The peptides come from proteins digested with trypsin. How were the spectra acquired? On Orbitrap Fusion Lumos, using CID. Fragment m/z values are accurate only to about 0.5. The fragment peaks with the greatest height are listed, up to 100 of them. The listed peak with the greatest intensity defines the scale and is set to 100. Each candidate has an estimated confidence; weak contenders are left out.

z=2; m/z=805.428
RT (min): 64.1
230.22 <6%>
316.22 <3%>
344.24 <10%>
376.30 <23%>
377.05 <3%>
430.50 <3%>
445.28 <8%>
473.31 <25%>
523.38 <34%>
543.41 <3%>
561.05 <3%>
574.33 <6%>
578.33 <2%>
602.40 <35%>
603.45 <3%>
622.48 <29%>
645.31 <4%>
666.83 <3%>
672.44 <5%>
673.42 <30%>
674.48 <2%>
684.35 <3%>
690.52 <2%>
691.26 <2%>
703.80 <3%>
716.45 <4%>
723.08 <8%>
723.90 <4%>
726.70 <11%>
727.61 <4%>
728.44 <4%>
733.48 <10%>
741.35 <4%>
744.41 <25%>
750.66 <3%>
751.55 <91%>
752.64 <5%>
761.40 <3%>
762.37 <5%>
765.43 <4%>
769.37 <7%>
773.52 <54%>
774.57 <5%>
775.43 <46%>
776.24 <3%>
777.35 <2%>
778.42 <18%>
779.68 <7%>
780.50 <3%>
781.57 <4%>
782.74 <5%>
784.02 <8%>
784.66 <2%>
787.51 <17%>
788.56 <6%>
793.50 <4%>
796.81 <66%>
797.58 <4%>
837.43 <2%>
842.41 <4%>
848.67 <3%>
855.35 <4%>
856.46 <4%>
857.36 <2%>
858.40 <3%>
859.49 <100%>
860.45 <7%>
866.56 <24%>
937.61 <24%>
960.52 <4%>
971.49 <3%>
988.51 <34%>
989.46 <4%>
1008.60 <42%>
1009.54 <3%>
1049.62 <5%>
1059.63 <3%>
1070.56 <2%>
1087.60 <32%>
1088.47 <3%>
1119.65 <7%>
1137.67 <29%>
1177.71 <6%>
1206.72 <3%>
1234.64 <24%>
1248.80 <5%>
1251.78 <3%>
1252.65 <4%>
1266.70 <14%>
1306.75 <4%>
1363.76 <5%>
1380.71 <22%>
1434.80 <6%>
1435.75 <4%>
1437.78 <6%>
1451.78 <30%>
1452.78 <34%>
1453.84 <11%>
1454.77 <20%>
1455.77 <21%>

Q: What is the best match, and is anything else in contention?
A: [TMT6plex]-NEEAADEVFK[TMT6plex] (99%)

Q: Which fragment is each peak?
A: a(1) at 316.22, b(1) at 344.24, y(1) at 376.30, a(2) at 445.28, b(2) at 473.31, y(2) at 523.38, a(3) at 574.33, b(3) at 602.40, b(3) 13C at 603.45, y(3) at 622.48, a(4) at 645.31, b(4) at 673.42, b(4) 13C at 674.48, a(5) at 716.45, y(4)-H2O at 733.48, b(5) at 744.41, y(4) at 751.55, y(4) 13C at 752.64, precursor-H2O++ at 796.81, b(6)-NH3 at 842.41, b(6) at 859.49, b(6) 13C at 860.45, y(5) at 866.56, y(6) at 937.61, a(7) at 960.52, b(7)-NH3 at 971.49, b(7) at 988.51, b(7) 13C at 989.46, y(7) at 1008.60, y(7) 13C at 1009.54, a(8) at 1059.63, b(8)-NH3 at 1070.56, b(8) at 1087.60, b(8) 13C at 1088.47, y(8)-H2O at 1119.65, y(8) at 1137.67, b(9) at 1234.64, y(9)-H2O at 1248.80, y(9) at 1266.70